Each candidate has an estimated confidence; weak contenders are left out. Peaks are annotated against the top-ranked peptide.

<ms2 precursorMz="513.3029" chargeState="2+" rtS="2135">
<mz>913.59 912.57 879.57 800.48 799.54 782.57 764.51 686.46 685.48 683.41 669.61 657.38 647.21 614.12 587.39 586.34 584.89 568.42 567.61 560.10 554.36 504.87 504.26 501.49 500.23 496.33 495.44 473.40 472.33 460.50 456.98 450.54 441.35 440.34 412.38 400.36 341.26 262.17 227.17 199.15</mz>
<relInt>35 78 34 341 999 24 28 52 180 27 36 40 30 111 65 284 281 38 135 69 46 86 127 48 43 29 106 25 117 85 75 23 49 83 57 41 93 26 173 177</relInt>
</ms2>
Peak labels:
- y2+, 262.17
- y4+, 472.33
- y5+, 586.34
- y6+, 685.48
- y7+, 799.54
- y7++, 400.36
- y8+, 912.57
- y8++, 456.98
- b2+, 227.17
- b3+, 341.26
- b4+, 440.34
- b5+, 554.36
- b7+, 764.51
- b8+, 879.57
- a2+, 199.15
- a4+, 412.38
- p-H2O++, 504.26
- y4+ iso1, 473.40
- y5+ iso1, 587.39
- y6+ iso1, 686.46
- y7+ iso1, 800.48
- y8+ iso1, 913.59
Assignment: ILNVNPIDK
Estimated confidence: 99%
Next best: nothing close
Modified residues: none
Molecular formula: C46H80N12O14
Theoretical neutral mass: 1024.5917 Da
Precursor neutral mass: 1024.591 Da
Residues whose order the peaks leave open: P6-I7

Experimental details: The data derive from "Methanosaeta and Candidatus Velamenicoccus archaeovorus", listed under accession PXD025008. Conditions of this sample: run type: fraction series; organism: Methanosaeta and Candidatus Velamenicoccus archaeovorus (enrichment culture); material: cells; medium: methanogenic medium with limonene as carbon source; fraction: gel slice 10. The proteins had been digested by trypsin. Mass spectrometer LTQ Orbitrap Velos, fragmentation CID. Expect fragment mass errors of up to 0.5 m/z.